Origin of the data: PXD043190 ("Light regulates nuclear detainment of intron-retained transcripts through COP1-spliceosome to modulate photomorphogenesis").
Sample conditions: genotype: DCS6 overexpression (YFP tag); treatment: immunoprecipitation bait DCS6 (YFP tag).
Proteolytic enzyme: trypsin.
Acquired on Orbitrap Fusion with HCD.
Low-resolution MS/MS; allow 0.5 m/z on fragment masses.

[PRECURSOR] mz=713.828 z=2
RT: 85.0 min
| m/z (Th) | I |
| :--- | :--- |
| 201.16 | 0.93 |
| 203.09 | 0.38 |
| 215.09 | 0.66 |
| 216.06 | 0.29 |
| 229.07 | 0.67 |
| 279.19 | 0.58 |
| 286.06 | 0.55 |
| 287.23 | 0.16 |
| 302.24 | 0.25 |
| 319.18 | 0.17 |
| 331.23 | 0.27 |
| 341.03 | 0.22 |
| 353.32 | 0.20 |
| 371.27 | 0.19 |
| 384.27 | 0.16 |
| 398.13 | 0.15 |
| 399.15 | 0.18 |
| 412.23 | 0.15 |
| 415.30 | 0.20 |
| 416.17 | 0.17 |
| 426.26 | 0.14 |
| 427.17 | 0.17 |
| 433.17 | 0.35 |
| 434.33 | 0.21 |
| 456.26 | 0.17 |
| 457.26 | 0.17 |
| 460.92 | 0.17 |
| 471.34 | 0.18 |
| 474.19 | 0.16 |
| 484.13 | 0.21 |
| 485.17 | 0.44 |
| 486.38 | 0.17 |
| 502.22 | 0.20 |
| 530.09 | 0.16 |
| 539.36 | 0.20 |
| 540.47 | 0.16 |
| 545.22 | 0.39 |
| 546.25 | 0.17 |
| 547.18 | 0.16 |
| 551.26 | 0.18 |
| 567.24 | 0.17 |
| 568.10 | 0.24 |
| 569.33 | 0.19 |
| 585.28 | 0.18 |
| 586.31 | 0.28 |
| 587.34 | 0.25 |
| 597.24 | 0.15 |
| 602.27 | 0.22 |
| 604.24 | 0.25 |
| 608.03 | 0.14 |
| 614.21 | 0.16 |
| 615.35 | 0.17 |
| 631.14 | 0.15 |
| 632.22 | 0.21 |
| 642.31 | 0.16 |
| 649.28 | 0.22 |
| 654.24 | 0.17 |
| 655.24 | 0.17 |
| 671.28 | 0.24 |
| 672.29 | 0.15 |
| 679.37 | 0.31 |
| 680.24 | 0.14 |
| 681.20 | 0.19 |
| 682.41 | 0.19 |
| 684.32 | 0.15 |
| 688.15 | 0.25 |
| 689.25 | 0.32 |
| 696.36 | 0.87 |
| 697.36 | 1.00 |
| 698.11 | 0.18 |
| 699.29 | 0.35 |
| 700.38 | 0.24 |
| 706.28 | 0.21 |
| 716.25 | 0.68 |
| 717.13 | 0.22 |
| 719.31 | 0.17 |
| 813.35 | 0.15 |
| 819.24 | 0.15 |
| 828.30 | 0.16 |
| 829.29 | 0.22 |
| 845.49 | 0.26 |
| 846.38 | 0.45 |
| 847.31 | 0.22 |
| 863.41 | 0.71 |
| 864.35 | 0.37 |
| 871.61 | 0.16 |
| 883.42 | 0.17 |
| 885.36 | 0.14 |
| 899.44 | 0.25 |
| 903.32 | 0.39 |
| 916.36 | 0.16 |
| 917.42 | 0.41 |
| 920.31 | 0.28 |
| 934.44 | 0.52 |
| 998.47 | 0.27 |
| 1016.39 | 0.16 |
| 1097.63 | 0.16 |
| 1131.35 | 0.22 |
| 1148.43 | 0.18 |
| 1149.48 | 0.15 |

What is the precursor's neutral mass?
With 1.00728 as the proton mass, (m/z − 1.00728) × 2 = 1425.641 Da.

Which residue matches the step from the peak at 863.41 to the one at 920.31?
Observed 56.90, residue mass 57.02, matched to glycine (G).

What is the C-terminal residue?
It is phenylalanine (F).

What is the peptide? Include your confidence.
DVSQDGNFGLDIF (confidence 0.99)

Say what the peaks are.
b2 215.09
y2 279.19
b3 302.24
b4-18 412.23
b5 545.22
b6 602.27
b7-17 699.29
b7 716.25
b7 isotope 717.13
b8 863.41
b8 isotope 864.35
b9-17 903.32
b9 920.31
b10-17 1016.39
b11 1148.43
b11 isotope 1149.48